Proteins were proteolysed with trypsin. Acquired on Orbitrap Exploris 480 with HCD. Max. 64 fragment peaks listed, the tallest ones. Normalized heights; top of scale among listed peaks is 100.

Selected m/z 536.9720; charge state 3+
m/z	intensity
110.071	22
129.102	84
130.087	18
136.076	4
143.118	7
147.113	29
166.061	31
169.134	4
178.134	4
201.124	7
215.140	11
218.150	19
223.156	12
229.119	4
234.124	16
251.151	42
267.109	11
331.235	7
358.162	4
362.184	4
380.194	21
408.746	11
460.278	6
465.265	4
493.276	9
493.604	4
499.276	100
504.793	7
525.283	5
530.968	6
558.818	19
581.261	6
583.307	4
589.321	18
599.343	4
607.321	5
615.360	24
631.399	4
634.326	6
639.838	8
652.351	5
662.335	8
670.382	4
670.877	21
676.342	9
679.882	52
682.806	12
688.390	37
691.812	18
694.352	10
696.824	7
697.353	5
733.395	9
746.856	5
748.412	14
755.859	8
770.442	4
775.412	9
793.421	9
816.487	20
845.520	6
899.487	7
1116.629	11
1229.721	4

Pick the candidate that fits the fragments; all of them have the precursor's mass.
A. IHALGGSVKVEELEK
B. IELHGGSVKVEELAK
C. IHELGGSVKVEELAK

C, IHELGGSVKVEELAK. Matched b and y ion counts: 4 for A, 16 for B and 21 for C.

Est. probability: 0.99
Explained peaks: H immonium (110.071), y1-18 (129.102), y1-17 (130.087), y1 (147.113), y2-17 (201.124), y2 (218.150), a2 (223.156), internal VE (229.119), b2 (251.151), internal HE (267.109), y3 (331.235), internal VEE (358.162), b3-18 (362.184), b3 (380.194), y7^2 (408.746), y4 (460.278), b4 (493.276), y14^3 (499.276), parent-18^3 (530.968), y11^2 (558.818), y5 (589.321), b6 (607.321), y12^2 (615.360), b12^2 (639.838), y6-18 (670.382), y13-18^2 (670.877), b7-18 (676.342), y13^2 (679.882), y6 (688.390), b7 (694.352), y14^2 (748.412), b8-18 (775.412), b8 (793.421), y7 (816.487), y11 (1116.629), y12 (1229.721)